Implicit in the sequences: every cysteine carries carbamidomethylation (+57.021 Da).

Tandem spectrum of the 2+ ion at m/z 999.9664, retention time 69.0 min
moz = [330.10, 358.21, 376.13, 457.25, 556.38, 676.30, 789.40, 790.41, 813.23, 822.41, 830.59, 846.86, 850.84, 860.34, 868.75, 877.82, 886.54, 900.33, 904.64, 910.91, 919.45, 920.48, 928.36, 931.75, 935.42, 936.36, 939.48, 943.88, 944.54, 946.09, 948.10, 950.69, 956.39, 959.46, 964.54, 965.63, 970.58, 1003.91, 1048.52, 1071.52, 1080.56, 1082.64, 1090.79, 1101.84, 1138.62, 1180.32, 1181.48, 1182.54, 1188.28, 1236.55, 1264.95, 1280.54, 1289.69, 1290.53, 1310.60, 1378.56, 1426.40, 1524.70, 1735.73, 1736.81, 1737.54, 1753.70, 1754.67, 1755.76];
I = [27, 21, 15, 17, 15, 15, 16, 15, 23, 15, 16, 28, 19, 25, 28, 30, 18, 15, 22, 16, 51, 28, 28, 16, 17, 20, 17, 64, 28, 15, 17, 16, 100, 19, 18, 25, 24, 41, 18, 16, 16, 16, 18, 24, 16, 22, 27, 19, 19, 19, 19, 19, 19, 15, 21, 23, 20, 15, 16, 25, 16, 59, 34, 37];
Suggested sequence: [Acetyl]-WFVVDEFDRCLEDVK, probable
Calculated monoisotopic mass: 1997.9193 Da; Backbone bonds with an ion: 7 of 14; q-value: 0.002; Source protein: RNA helicase (TCDM_04204, V5B1V6); Protein positions: 188-202
Peak assignments: 919.45 y7 | 1181.48 y9 | 1310.60 y10 | 1524.70 y12 | 376.13 b2 | 1080.56 b8 | 1236.55 b9 | 1753.70 b13 | 358.21 b2-H2O | 457.25 b3-H2O | 1378.56 b10-H2O | 1735.73 b13-H2O | 1736.81 b13-NH3 | 920.48 y7 isotope | 1182.54 y9 isotope | 1754.67 b13 isotope

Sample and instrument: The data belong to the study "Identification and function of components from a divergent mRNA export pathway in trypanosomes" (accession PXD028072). The sample was obtained from Trypanosoma cruzi Dm28c. Recorded for this sample: strain: Dm28c; treatment: pull-down bait TcSub2. Cleavage enzyme: trypsin. The mass spectrometer was LTQ Orbitrap XL ETD. MS2 resolution: low (0.5 m/z tolerance).